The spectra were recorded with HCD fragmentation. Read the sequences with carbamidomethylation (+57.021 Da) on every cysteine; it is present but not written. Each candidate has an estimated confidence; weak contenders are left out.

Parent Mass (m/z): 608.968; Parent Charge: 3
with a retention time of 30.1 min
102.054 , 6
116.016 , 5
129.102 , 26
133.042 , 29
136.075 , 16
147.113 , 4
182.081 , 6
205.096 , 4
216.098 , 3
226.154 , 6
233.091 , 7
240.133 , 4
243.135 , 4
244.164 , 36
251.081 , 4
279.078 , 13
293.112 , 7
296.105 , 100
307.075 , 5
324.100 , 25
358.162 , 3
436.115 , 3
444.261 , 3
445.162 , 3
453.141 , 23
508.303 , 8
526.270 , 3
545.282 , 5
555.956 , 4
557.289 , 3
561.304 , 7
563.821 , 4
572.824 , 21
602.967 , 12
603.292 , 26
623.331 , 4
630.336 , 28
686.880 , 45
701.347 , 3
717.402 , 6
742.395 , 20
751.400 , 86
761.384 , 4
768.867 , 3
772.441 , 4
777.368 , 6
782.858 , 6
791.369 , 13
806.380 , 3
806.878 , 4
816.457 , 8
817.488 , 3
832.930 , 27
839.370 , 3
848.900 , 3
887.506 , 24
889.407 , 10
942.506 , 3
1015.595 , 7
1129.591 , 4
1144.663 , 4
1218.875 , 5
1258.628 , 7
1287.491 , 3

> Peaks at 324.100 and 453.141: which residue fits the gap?
A gap of 129.041 fits glutamate (E), residue mass 129.043.

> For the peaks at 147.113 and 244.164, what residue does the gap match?
Between the peaks lies a gap of 97.051, matching proline (P), for which the residue mass is 97.053.

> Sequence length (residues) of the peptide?
Its length is 15 residues.

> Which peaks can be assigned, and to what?
147.113 -> y(1) +K, 244.164 -> y(2) +P, 561.304 -> y(5) +PGY, 717.402 -> y(6) +R, 887.506 -> y(8) +AV, 444.261 -> y(8)++, 1015.595 -> y(9) +K, 508.303 -> y(9)++, 572.824 -> y(10)++ +E, 630.336 -> y(11)++ +D, 686.880 -> y(12)++ +L, 751.400 -> y(13)++ +E, 832.930 -> y(14)++ +Y, 324.100 -> b(2) +CY, 453.141 -> b(3) +E, 791.369 -> b(13)++, 129.102 -> y(1)-H2O, 226.154 -> y(2)-H2O, 563.821 -> y(10)-H2O++, 742.395 -> y(13)-H2O++, 782.858 -> b(13)-NH3++, 133.042 -> a(1), 296.105 -> a(2), 602.967 -> prec-H2O+++, 603.292 -> prec-NH3+++, 243.135 -> internal-EL, 293.112 -> internal-YE, 358.162 -> internal-ELD, 102.054 -> imm. E, 136.075 -> imm. Y

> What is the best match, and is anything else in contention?
CYELDEKAVRPGYPK (99%)

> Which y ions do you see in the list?
y1, y2, y5, y6, y8, y9, y10, y11, y12, y13 and y14.

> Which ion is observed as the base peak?
The peak at m/z 296.105 comes from a(2), that is, the first 2 residues (CY), charge 1+, minus CO.